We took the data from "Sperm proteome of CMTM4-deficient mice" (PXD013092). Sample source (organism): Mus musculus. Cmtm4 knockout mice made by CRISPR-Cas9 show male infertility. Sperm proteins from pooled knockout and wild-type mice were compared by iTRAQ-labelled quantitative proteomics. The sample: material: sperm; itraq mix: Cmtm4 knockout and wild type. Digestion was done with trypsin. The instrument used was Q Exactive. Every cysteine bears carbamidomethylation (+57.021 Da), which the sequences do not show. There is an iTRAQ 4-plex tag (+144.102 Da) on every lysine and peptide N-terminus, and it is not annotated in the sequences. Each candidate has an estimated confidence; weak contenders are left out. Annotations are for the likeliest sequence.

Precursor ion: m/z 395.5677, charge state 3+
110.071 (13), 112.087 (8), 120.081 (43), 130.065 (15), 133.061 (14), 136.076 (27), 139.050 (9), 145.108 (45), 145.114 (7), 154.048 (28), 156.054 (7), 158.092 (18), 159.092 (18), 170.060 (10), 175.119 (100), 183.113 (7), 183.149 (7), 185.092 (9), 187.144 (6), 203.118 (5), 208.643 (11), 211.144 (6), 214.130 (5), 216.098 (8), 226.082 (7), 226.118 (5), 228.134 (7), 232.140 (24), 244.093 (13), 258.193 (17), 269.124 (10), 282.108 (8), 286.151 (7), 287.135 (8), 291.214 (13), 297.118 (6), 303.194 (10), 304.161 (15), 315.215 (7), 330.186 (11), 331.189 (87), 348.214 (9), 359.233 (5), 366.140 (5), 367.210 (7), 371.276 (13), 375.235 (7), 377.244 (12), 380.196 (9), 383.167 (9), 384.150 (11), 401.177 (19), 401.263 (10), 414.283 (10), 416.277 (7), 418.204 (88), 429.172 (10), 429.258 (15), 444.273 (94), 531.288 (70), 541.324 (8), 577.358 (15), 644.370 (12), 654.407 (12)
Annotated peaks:
- 175.119: y(1) +R
- 304.161: y(2) +E
- 418.204: y(3) +N
- 531.288: y(4) +I
- 644.370: y(5) +L
- 331.189: b(1) +W
- 444.273: b(2) +I
- 541.324: b(3) +P
- 654.407: b(4) +L
- 158.092: y(1)-NH3
- 286.151: y(2)-H2O
- 287.135: y(2)-NH3
- 401.177: y(3)-NH3
- 303.194: a(1)
- 416.277: a(2)
- 183.149: int IP-CO
- 211.144: int IP
- 216.098: int NE-CO
- 226.082: int NE-H2O
- 228.134: int IN
- 244.093: int NE
- 112.087: R-NH3 immonium
- 159.092: W immonium
- 145.108: intact tag
Peptide candidates:
1) WIPLINER (confidence 99%)
Chemical formula: C53[13C]3H89N14[15N]O13 | Precursor mass error: -1.9 ppm | Share of listed intensity explained: 59% | Protein: Mitochondrial Rho GTPase 1 (Rhot1, Q8BG51) | Protein's organism: Mus musculus | Measured neutral mass: 1183.681 Da | Order not shown by the fragments: none